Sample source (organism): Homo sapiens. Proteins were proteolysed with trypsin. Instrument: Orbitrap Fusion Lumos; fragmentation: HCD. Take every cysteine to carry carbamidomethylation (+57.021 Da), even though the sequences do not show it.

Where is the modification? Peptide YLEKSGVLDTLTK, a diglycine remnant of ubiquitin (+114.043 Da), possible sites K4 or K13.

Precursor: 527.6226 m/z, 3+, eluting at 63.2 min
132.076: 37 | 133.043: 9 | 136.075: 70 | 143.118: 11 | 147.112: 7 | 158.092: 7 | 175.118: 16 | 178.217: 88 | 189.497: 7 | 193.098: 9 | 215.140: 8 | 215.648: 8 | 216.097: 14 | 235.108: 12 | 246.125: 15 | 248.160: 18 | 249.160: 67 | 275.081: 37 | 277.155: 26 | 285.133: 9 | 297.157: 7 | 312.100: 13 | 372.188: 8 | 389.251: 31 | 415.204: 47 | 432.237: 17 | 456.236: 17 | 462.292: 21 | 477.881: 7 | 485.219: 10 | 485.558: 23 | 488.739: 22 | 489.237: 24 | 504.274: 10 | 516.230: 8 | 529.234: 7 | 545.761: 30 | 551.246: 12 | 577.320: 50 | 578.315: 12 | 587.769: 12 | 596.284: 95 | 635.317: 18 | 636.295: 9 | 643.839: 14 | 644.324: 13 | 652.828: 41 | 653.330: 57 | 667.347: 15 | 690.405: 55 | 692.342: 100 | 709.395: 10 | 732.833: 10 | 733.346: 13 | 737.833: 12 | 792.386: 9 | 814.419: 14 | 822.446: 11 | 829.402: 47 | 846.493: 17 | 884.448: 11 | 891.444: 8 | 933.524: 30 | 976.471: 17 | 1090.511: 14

Looking at y5+ at 577.320, y6+ at 690.405 and y9+ at 933.524, the match is with K4, not with K13. Modified at K4: YLEK(+114.04)SGVLDTLTK.

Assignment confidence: firm
What each peak is: Y immonium = 136.08; y1+ = 147.11; y2+ = 248.16; a2+ = 249.16; b2+ = 277.16; y4+ = 462.29; y5+ = 577.32; y11-H2O++ = 643.84; b11++ = 667.35; y6+ = 690.41; y12++ = 709.40; b6+ = 792.39; y8+ = 846.49; b7+ = 891.44; y9+ = 933.52
Another precursor seems to contribute: NCLTNFHGMDLTR (3+), giving y1+ = 175.12; b2+ = 275.08; y3+ = 389.25; y4+ = 504.27; y5+ = 635.32; y6+ = 692.34; y7+ = 829.40; y8+ = 976.47; y9+ = 1090.51